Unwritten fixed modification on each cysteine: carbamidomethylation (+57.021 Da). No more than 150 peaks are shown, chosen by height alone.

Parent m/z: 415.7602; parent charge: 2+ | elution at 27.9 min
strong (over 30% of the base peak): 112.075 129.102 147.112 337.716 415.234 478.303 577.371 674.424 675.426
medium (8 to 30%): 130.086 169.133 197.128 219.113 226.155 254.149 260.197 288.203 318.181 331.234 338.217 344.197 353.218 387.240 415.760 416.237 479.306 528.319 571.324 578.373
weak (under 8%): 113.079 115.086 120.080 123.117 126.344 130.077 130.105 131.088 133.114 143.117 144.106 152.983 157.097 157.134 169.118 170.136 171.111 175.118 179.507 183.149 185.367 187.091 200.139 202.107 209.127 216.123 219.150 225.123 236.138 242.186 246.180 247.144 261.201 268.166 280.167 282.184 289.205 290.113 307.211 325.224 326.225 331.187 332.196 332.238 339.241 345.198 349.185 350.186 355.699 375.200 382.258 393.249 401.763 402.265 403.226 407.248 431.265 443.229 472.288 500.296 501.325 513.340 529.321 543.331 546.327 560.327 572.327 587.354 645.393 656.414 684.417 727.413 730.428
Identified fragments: 147.112 is y1 +K, 260.197 is y2 +L, 331.234 is y3 +A, 478.303 is y4 +F, 577.371 is y5 +V, 674.424 is y6 +P, 337.716 is y6(2+), 157.097 is b1 +[+27.9949]-K, 254.149 is b2 +P, 353.218 is b3 +V, 571.324 is b5 +FA, 130.086 is y1-NH3, 242.186 is y2-H2O, 236.138 is b2-H2O, 129.102 is a1, 226.155 is a2, 325.224 is a3, 543.331 is a5, 407.248 is p-NH3(2+), 415.760 is p(2+), 169.133 is internal-PV-CO, 197.128 is internal-PV, 219.113 is internal-FA, 219.150 is internal-VF-CO, 247.144 is internal-VF, 318.181 is internal-VFA, 332.196 is internal-FAL, 344.197 is internal-PVF, 415.234 is internal-PVFA, 431.265 is internal-VFAL, 528.319 is internal-PVFAL, 120.080 is imm(F), 130.105 is a1 13C, 131.088 is y1-NH3 13C, 170.136 is internal-PV-CO 13C, 261.201 is y2 13C, 326.225 is a3 13C, 332.238 is y3 13C, 338.217 is y6(2+) 13C, 345.198 is internal-PVF 13C, 416.237 is internal-PVFA 13C, 479.306 is y4 13C, 529.321 is internal-PVFAL 13C, 572.327 is b5 13C, 578.373 is y5 13C, 675.426 is y6 13C
Putative IDs:
  [+27.9949]-KPVFALK (prob. 0.90)
Mods: formylation on the N-terminus
Calculated mass: 829.5062 Da
Matched intensity: 79%
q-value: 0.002
Organism: Ferrimicrobium acidiphilum
Observed mass: 829.506 Da

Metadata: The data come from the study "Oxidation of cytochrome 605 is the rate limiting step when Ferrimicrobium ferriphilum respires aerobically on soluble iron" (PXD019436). Organism(s): Ferrimicrobium acidiphilum DSM 19497. The sample: strain: DSM 19497; material: cells. The digestion used trypsin. Mass spectrometer Orbitrap Fusion, fragmentation HCD.